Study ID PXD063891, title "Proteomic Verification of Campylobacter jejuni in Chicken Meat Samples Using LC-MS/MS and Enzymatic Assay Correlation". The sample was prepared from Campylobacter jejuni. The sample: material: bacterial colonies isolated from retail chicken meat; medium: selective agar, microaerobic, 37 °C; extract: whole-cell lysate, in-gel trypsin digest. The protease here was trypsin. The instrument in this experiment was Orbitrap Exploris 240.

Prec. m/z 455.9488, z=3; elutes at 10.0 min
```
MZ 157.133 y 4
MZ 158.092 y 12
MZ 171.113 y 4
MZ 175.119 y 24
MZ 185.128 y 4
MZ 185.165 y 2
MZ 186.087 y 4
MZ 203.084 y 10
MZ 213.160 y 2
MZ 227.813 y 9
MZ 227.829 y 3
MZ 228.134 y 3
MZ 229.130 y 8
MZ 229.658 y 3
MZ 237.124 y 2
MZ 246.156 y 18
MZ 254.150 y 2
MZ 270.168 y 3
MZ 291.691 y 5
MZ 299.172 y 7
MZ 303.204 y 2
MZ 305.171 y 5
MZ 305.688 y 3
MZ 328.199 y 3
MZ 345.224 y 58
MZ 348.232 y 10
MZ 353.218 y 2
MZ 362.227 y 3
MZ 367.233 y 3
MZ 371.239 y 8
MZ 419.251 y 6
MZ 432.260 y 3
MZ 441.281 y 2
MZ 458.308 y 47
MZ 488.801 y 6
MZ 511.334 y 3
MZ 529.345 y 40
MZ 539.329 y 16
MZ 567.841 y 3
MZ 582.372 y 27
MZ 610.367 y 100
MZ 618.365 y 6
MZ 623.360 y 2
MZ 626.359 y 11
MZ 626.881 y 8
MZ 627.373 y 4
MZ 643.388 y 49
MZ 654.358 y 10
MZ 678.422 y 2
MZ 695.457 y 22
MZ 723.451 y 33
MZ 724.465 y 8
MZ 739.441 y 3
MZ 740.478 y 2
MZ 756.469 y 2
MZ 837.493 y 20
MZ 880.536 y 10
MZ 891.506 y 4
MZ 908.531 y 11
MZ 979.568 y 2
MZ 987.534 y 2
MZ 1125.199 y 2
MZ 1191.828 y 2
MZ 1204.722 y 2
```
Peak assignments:
175.119	y_1
246.156	y_2
345.224	y_3
458.308	y_4
229.658	y_4++
529.345	y_5
643.388	y_6
756.469	y_7
626.881	y_12++
371.239	b_3
539.329	b_5
270.168	b_5++
610.367	b_6
305.688	b_6++
723.451	b_7
362.227	b_7++
837.493	b_8
419.251	b_8++
908.531	b_9
158.092	y_1-NH3
229.130	y_2-NH3
328.199	y_3-NH3
441.281	y_4-NH3
626.359	y_6-NH3
739.441	y_7-NH3
567.841	y_11-NH3++
618.365	y_12-NH3++
891.506	b_9-NH3
511.334	a_5
582.372	a_6
695.457	a_7
880.536	a_9
157.133	internal AI-CO
171.113	internal VA
185.128	internal AI
185.165	internal LV-CO
186.087	internal NA
213.160	internal LV
228.134	internal IN
299.172	internal AIN
353.218	internal PAAI
Proposed peptide: LTRPAAINALVAR
Chance of being right: 99%
Modified residues: none | Mass error: -0.5 ppm | Backbone bonds with an ion: 10 of 12 | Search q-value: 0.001 | Observed mass: 1364.825 Da | Residues whose order the peaks leave open: T2-R3, P4-A5